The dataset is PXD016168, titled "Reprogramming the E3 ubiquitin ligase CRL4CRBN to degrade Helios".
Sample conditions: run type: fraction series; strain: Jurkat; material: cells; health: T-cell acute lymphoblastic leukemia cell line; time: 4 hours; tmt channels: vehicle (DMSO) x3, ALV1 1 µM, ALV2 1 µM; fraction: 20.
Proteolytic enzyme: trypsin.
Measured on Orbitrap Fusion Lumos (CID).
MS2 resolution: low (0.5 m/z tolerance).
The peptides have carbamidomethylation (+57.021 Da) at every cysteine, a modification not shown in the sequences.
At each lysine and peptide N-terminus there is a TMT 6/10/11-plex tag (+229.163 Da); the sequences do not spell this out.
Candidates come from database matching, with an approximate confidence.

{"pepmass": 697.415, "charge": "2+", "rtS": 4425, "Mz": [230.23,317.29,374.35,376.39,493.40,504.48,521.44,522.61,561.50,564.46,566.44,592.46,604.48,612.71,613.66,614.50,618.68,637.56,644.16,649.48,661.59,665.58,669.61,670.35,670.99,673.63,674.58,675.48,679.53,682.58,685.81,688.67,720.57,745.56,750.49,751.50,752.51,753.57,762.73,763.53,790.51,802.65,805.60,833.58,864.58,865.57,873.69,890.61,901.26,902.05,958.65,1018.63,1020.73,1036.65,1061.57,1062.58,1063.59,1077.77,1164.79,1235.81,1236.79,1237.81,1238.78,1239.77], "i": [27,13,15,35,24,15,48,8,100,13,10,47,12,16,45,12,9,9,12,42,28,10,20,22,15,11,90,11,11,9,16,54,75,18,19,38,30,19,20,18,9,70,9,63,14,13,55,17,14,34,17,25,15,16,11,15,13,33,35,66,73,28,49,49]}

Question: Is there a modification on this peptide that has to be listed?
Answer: None to report.

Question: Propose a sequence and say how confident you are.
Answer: {"SGFAGAIGQK": "99%"}

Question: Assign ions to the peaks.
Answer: y3 (561.50), y4 (674.58), b6 (720.57), y6 (802.65), b7 (833.58), y7 (873.69), prec-H2O^2 (688.67), b3 (521.44), b4 (592.46), b5 (649.48), y1 (376.39), y9 (1077.77), b9 (1018.63), a3 (493.40), y5 (745.56), b8 (890.61), b2 (374.35), y8 (1020.73), y2 (504.48), b1 (317.29), a4 (564.46), y4 M+1 (675.48), a7 (805.60), b3 M+1 (522.61)

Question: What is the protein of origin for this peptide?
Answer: Peroxisomal multifunctional enzyme type 2 (HSD17B4, P51659), residues 322 to 331.

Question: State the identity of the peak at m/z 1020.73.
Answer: Peak at m/z 1020.73, assigned y8: the last 8 residues (FAGAIGQK), charge 1+.

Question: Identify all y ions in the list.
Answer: y1, y2, y3, y4, y5, y6, y7, y8 and y9.